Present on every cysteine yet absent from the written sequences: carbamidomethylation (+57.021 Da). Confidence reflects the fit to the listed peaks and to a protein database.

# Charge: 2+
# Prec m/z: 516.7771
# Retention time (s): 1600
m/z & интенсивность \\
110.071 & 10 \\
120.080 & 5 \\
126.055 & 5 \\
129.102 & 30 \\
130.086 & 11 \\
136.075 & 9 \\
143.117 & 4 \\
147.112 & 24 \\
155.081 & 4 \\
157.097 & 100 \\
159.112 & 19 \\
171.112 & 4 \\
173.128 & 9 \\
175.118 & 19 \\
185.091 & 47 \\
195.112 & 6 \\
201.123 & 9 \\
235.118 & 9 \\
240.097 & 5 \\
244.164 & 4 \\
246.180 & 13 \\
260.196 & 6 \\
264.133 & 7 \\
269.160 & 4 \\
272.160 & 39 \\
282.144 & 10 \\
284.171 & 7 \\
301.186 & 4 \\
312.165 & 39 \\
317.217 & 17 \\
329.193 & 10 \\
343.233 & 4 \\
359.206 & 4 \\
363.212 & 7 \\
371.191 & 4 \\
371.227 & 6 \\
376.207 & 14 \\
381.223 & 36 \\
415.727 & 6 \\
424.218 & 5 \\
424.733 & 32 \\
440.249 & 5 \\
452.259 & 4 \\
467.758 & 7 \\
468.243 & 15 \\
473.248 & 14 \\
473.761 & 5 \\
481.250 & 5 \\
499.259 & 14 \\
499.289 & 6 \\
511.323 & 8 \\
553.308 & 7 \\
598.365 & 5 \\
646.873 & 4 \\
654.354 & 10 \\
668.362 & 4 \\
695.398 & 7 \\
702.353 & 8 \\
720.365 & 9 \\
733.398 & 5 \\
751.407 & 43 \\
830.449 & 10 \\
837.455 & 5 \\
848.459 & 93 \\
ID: SPPPTTAPHK
Certainty: 0.99
Modifications: none
Chemical formula: C46H73N13O14
Theoretical neutral mass: 1031.5400 Da
Intensity explained: 61%
Bonds covered: 8 of 9
Protein's organism: Homo sapiens
Neutral mass: 1031.540 Da
Explained peaks: 147.112 = y1, 284.171 = y2, 381.223 = y3, 452.259 = y4, 553.308 = y5, 654.354 = y6, 751.407 = y7, 376.207 = y7++, 848.459 = y8, 424.733 = y8++, 185.091 = b2, 282.144 = b3, 129.102 = y1-H2O, 130.086 = y1-NH3, 363.212 = y3-H2O, 733.398 = y7-H2O, 830.449 = y8-H2O, 415.727 = y8-H2O++, 264.133 = b3-H2O, 157.097 = a2, 195.112 = internal PP, 235.118 = internal PH, 371.191 = internal PTTA, 468.243 = internal PPTTA, 110.071 = Imm-H

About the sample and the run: Derived from Homo sapiens. The sample: clinical group: histologically normal; time: adult; material: CD8+ T cells; extract: basic reversed-phase peptide fractionation; method: basic reversed-phase fractionation, LTQ Orbitrap Elite; fraction: 24. For these spectra the fragmentation method was HCD.